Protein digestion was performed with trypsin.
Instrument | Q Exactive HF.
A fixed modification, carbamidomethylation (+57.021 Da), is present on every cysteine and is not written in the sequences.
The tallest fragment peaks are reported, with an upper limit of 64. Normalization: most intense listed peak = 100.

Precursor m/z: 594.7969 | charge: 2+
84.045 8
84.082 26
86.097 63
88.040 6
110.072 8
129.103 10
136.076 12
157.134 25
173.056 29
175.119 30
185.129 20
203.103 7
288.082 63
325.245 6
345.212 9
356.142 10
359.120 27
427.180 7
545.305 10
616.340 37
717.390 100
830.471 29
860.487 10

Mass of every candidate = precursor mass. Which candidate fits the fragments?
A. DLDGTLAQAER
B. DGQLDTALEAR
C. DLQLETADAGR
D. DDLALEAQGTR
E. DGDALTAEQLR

The answer is E.

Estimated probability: 99%
Ion assignments:
- y6, 717.390
- L/I immonium, 86.097
- b3, 288.082
- y5, 616.340
- y1, 175.119
- y7, 830.471
- b2, 173.056
- b4, 359.120
- internal AL-CO, 157.134
- internal AL, 185.129
- y4, 545.305
- E-H2O immonium, 84.045
- a1, 88.040